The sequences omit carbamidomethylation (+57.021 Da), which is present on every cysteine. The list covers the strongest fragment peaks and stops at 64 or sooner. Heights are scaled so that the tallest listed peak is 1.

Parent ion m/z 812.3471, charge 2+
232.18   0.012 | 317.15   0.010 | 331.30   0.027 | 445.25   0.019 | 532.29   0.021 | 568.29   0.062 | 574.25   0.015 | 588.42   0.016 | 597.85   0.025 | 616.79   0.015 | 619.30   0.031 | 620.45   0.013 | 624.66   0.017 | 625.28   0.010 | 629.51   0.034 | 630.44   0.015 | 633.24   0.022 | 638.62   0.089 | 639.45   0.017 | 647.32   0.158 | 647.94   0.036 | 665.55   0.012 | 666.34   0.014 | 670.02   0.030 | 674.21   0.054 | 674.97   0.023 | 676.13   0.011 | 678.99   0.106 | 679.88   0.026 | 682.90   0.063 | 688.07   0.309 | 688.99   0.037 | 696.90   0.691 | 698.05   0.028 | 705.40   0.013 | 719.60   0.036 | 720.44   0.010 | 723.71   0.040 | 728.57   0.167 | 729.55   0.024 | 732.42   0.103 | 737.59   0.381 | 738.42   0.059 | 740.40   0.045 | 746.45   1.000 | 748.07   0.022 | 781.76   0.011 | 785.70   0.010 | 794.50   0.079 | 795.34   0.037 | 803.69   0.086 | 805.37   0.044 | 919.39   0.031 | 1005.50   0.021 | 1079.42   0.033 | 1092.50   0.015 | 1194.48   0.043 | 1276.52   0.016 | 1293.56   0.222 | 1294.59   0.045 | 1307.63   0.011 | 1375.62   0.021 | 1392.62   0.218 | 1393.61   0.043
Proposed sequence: CRQSSGENCDVVVN, probability 99%
Modifications: only the fixed ones
Calculated monoisotopic mass: 1622.6777 Da
Backbone bonds with an ion: 10 of 13
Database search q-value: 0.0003
Protein match: Polymeric immunoglobulin receptor (PIGR, P01833)
Neutral mass: 1622.680 Da
Cleavage: one end was not made by the enzyme
Identified fragments:
- y2 +VN, 232.18
- y3 +V, 331.30
- y6 +CDV, 705.40
- y9 +GEN, 1005.50
- y13(2+), 732.42
- b4, 532.29
- b5 +S, 619.30
- b7 +GE, 805.37
- b8 +N, 919.39
- b9 +C, 1079.42
- b10 +D, 1194.48
- b11 +V, 1293.56
- b11(2+), 647.32
- b12 +V, 1392.62
- b12(2+), 696.90
- b13(2+) +V, 746.45
- b12-NH3, 1375.62
- b12-H2O(2+), 688.07
- b13-H2O(2+), 737.59
- p-H2O(2+), 803.69
- b5 iso1, 620.45
- b11 iso1, 1294.59
- b12 iso1, 1393.61

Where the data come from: The sample under study is from Homo sapiens. Sample details: method: Orbitrap Fusion Lumos, chymotrypsin digest, CID. Proteolysis was carried out with chymotrypsin. Fragmentation technique: CID. Fragment masses are of low resolution, good to about 0.5 m/z.